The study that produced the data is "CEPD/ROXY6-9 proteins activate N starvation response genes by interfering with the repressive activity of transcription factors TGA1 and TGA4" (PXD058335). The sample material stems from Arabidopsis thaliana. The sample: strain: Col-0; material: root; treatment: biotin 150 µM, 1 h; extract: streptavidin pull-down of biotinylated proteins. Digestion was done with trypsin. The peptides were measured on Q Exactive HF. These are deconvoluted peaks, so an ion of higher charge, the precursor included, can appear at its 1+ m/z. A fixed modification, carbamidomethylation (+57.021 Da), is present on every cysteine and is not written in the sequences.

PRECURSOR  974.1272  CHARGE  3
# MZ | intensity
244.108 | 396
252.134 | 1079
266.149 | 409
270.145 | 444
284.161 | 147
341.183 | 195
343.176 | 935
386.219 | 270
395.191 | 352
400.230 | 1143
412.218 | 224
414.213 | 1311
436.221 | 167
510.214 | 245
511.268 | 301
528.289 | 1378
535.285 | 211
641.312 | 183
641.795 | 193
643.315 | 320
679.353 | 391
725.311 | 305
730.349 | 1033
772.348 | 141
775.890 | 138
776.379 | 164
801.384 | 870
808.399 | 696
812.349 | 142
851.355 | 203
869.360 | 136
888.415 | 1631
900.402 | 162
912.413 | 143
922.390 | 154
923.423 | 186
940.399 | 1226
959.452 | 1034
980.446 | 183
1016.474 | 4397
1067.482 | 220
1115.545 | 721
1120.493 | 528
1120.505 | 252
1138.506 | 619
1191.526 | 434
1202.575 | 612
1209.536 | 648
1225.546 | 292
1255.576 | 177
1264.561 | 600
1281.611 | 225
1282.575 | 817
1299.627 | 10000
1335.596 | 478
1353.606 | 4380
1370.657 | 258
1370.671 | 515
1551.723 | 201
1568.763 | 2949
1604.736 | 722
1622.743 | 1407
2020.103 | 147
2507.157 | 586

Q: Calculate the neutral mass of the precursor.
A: Take the m/z, subtract 1.00728, multiply what remains by 3, and you get 2919.360 Da.

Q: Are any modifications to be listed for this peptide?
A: No modification to report.

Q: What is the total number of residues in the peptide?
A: The peptide is 31 residues long.

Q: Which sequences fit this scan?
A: {"WGVAPPAENGSASGAPTAPSVGASASDQPQR": "fairly confident"}

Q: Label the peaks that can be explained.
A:
| m/z | ion |
|---|---|
| 400.230 | y3+ |
| 528.289 | y4+ |
| 643.315 | y5+ |
| 730.349 | y6+ |
| 801.384 | y7+ |
| 888.415 | y8+ |
| 959.452 | y9+ |
| 1016.474 | y10+ |
| 1115.545 | y11+ |
| 1202.575 | y12+ |
| 1299.627 | y13+ |
| 1370.671 | y14+ |
| 1568.763 | y16+ |
| 2507.157 | y27+ |
| 244.108 | b2+ |
| 343.176 | b3+ |
| 414.213 | b4+ |
| 511.268 | b5+ |
| 679.353 | b7+ |
| 808.399 | b8+ |
| 641.312 | y13-H2O++ |
| 776.379 | y16-NH3++ |
| 1120.505 | b12-NH3+ |
| 1264.561 | b14-NH3+ |
| 1335.596 | b15-NH3+ |
| 1604.736 | b18-NH3+ |
| 386.219 | a4+ |
| 252.134 | internal APT-H2O |
| 266.149 | internal APP |
| 270.145 | internal APT |
| 284.161 | internal PSV |
| 341.183 | internal APTA |
| 395.191 | internal PPAE |
| 412.218 | internal PSVGA |

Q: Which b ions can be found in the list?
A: b2, b3, b4, b5, b7 and b8.

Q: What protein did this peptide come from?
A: Protein TOPLESS (TPL, Q94AI7), residues 1101 to 1131; it is shared, with other genes numbering 3.